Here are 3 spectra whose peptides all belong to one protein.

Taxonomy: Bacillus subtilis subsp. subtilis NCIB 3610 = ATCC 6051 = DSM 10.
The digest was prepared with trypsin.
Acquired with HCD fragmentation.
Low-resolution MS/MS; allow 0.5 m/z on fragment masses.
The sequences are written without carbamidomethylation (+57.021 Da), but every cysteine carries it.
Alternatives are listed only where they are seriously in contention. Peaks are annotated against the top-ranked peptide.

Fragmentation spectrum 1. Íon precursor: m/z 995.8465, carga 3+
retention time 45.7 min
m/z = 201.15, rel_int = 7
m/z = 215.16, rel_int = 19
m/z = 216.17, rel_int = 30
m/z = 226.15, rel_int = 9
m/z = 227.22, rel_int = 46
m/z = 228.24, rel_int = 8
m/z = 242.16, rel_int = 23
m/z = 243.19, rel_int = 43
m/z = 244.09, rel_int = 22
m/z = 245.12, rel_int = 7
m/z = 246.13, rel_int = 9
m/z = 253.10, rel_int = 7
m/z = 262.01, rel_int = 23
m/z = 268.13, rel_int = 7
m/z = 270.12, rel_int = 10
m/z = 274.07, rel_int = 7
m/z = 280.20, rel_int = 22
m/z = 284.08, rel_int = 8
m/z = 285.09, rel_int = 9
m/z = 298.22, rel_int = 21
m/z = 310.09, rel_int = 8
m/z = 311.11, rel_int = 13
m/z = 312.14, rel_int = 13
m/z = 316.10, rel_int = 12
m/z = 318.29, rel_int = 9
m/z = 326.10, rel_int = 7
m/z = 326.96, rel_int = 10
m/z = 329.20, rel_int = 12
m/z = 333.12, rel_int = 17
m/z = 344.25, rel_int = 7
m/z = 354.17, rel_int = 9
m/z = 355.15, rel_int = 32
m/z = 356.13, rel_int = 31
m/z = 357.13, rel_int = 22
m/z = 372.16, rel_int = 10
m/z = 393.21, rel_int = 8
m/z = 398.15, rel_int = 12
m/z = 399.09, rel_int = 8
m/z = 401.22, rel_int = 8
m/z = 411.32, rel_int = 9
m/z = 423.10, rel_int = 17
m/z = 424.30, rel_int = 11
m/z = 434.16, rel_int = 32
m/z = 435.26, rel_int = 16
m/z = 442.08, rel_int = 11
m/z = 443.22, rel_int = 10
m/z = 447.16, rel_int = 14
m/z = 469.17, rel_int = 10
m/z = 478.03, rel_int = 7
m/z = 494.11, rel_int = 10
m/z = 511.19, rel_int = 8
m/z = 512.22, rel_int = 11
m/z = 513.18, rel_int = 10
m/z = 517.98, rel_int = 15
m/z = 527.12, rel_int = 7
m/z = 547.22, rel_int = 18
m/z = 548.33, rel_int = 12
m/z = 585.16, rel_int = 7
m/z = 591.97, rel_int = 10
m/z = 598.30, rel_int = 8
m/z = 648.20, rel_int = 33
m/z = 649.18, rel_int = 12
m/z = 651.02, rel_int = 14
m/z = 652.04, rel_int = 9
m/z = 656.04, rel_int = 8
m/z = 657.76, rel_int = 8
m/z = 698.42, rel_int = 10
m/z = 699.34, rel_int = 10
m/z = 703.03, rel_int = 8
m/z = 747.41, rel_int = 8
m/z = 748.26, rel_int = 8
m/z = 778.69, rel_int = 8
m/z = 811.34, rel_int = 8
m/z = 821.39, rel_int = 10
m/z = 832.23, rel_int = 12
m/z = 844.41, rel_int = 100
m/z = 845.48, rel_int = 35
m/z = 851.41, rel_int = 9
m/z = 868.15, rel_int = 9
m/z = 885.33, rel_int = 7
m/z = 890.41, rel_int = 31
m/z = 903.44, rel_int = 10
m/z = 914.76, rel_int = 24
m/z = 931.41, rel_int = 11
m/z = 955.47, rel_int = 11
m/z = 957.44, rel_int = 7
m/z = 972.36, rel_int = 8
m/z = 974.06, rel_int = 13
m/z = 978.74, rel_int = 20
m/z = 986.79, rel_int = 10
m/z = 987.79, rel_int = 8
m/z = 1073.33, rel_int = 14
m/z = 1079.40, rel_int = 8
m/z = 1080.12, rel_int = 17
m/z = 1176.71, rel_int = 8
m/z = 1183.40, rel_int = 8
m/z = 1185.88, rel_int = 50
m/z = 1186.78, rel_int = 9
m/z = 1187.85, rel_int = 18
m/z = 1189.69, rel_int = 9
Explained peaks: 262.01: y2 +DK | 333.12: y3 +A | 434.16: y4 +T | 547.22: y5 +I | 274.07: y5++ | 648.20: y6 +T | 747.41: y7 +V | 844.41: y8 +P | 972.36: y9 +Q | 1079.40: y19++ | 1185.88: y21++ +PD | 227.22: b2 +LI | 355.15: b3 +Q | 316.10: y3-NH3 | 955.47: y9-NH3 | 1176.71: y21-H2O++ | 511.19: b5-H2O | 512.22: b5-NH3 | 598.30: b6-H2O | 811.34: b8-NH3 | 649.18: y6 isotope | 845.48: y8 isotope
Interpretation: LIQSSSPDVERVDQIMNTQPVTITADK, probability 0.99

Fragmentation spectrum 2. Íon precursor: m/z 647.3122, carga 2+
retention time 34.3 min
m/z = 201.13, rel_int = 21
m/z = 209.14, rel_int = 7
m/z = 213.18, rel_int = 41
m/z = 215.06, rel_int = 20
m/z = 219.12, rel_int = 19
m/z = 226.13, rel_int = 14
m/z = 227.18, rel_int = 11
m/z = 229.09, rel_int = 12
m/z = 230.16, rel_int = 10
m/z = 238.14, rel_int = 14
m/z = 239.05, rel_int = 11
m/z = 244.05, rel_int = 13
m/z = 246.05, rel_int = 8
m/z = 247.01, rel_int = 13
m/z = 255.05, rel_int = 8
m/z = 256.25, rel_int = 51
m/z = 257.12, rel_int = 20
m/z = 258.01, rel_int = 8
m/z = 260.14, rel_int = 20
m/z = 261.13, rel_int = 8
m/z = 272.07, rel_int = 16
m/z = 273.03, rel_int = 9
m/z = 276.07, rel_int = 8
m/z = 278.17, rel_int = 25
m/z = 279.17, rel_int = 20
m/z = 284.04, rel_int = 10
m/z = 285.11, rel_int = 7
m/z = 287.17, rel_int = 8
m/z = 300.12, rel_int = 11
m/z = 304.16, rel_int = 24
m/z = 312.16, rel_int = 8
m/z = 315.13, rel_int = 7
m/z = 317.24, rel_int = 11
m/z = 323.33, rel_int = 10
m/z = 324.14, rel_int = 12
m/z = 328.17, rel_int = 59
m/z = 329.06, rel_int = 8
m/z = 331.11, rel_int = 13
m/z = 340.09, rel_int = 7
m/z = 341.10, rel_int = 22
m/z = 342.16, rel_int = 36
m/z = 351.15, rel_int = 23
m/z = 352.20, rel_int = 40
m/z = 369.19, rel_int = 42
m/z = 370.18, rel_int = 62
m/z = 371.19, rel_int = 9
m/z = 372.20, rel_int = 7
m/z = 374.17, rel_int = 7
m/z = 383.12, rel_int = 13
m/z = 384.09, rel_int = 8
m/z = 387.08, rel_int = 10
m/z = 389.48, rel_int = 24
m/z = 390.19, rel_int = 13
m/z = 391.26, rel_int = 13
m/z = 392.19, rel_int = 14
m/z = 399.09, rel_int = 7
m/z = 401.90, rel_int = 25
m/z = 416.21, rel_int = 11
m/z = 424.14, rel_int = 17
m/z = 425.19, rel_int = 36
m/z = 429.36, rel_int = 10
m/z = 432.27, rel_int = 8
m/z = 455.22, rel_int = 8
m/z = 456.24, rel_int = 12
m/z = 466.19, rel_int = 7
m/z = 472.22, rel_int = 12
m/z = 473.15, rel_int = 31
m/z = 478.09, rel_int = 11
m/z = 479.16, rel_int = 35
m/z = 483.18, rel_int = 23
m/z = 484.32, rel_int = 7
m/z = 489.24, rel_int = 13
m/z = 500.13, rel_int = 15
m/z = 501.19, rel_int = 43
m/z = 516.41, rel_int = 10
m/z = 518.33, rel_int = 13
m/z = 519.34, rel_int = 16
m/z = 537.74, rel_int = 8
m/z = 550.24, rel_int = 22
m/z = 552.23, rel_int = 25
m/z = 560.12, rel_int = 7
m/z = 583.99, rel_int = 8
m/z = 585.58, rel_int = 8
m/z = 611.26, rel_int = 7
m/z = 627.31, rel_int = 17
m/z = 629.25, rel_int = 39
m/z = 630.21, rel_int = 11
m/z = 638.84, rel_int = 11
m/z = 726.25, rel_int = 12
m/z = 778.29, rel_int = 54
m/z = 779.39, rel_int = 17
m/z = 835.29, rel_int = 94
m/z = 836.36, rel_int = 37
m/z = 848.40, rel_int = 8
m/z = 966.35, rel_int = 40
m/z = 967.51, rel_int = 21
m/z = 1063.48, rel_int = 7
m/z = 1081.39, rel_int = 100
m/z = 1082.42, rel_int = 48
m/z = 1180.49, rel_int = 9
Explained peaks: 552.23: y4 | 341.10: y5++ +E | 778.29: y6 +P | 835.29: y7 +G | 966.35: y8 +M | 1081.39: y9 +D | 1180.49: y10 +V | 213.18: b2 +LV | 328.17: b3 +D | 272.07: y2-H2O | 1063.48: y9-H2O | 300.12: a3 | 779.39: y6 isotope | 836.36: y7 isotope | 967.51: y8 isotope | 1082.42: y9 isotope
Interpretation: LVDMGPEYVDR, probability 0.99

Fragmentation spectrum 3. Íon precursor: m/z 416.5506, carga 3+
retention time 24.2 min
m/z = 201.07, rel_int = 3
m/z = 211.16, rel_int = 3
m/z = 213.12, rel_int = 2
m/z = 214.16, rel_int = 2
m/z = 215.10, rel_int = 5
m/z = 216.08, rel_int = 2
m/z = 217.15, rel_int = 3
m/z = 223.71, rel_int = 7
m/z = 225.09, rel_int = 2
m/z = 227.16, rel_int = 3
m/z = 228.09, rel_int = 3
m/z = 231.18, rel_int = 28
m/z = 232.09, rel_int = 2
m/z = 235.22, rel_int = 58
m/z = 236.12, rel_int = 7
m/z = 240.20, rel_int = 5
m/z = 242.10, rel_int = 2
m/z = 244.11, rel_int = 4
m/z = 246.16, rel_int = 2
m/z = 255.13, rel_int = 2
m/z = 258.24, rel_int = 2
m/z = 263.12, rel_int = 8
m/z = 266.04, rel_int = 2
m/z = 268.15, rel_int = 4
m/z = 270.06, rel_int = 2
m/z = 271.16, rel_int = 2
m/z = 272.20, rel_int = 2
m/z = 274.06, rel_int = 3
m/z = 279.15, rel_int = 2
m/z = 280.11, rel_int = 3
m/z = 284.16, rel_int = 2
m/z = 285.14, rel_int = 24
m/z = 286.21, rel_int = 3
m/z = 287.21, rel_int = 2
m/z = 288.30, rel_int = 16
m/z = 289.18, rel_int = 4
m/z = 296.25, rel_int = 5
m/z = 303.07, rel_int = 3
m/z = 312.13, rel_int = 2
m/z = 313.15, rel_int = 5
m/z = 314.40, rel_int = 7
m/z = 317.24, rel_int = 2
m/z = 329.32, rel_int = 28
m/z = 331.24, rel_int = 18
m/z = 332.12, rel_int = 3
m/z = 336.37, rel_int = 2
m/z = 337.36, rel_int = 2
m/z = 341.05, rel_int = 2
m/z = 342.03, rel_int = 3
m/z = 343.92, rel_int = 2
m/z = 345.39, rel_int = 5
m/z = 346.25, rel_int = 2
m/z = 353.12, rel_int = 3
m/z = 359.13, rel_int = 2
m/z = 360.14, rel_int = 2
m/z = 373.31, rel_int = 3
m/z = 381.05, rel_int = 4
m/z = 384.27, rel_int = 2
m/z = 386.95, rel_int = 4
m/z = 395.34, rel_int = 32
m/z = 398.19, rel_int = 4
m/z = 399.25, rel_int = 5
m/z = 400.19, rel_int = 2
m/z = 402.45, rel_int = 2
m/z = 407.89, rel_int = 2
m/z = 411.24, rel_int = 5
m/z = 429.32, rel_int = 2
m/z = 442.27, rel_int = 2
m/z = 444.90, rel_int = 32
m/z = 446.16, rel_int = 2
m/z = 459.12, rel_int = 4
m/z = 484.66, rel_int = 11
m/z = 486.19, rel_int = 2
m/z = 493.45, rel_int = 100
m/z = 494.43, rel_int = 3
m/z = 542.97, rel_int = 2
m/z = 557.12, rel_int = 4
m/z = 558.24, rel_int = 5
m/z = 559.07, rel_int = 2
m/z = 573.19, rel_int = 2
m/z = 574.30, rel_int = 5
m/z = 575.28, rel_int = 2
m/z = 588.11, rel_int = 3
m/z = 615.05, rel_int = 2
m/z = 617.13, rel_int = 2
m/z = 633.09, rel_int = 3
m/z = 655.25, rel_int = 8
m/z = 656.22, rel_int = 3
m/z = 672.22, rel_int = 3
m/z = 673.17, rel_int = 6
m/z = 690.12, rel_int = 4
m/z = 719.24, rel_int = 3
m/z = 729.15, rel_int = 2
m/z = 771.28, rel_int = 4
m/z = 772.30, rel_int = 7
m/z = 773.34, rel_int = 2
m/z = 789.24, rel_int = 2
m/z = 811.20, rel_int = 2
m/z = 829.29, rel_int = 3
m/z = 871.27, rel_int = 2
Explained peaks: 331.24: y2 +RR | 288.30: y4++ +ED | 231.18: y5+++ +D | 395.34: y6++ +V | 444.90: y7++ +V | 493.45: y8++ +P | 329.32: y8+++ | 263.12: b2 +YV | 360.14: b3 +P | 655.25: b6-H2O | 235.22: a2 | 484.66: y8-NH3++ or y8-H2O++ | 656.22: b6-H2O isotope
Interpretation: YVPVVDEDRR, probability 0.99

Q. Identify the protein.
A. Choline transport ATP-binding protein OpuBA (opuBA, Q45460).

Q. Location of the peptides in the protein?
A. LVDMGPEYVDR (121-131), LIQSSSPDVERVDQIMNTQPVTITADK (241-267), YVPVVDEDRR (343-352).

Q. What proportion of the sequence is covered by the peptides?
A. 48 of the 381 residues, or 13%.